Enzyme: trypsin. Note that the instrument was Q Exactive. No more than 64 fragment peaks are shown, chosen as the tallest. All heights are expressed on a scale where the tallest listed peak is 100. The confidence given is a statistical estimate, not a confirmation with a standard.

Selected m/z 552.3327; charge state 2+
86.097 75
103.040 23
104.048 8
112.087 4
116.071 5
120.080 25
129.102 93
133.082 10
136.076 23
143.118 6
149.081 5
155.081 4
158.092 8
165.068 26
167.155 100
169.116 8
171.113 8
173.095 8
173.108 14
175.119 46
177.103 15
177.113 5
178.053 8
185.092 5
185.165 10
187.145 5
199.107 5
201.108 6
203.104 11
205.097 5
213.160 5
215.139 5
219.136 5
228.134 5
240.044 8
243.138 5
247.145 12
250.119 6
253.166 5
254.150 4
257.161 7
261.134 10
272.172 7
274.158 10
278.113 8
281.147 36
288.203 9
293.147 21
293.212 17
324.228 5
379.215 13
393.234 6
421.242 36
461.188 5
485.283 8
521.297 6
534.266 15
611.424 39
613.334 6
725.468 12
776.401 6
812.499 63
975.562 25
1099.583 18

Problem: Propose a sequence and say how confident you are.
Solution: KYSNPLILR - 0.99

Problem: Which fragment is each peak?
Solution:
86.10 → imm(L/I)
812.50 → y7
175.12 → y1
611.42 → y5
975.56 → y8
136.08 → imm(Y)
725.47 → y6
274.16 → b2-H2O
288.20 → y2
158.09 → y1-NH3
324.23 → internal PLI
112.09 → imm(R-NH3)

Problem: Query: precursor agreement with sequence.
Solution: The mass error is +0.9 ppm, as the calculated m/z is 552.3322.